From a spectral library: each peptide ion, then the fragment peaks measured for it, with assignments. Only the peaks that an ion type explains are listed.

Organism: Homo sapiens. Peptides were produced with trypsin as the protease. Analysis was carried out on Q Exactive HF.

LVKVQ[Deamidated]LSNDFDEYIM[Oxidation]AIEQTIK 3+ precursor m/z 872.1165
185.165 <168> (a2)
197.128 <38> (int(TI-H2O))
201.123 <38> (int(LS))
213.160 <90> (b2)
215.139 <106> (int(TI))
219.080 <37> (int(M[Oxidation]A))
243.134 <73> (int(Q[Deamidated]L))
245.077 <93> (int(DE))
260.196 <74> (y2)
261.126 <43> (int(IM[Oxidation]))
263.103 <71> (int(DF))
317.110 <69> (int(SND))
332.163 <93> (int(IM[Oxidation]A))
361.244 <173> (y3)
408.141 <40> (int(DEY))
440.324 <109> (b4)
470.297 <96> (int(KVQ[Deamidated]L))
489.303 <184> (y4)
569.365 <131> (b5)
600.336 <89> (y5-H2O)
618.347 <535> (y5)
682.452 <179> (b6)
731.431 <447> (y6)
802.468 <855> (y7)
883.514 <37> (b8)
885.505 <481> (y8-CH4SO)
932.484 <36> (y8-NH3)
949.503 <1000> (y8)
1062.589 <403> (y9)
1145.610 <43> (b10)
1201.583 <37> (y20^2+)
1225.660 <188> (y10)
1260.645 <153> (b11)
1336.671 <41> (y11-H2O)
1354.691 <89> (y11)
1389.689 <306> (b12)
1469.709 <110> (y12)
1552.756 <198> (b13)
Confidence: 0.99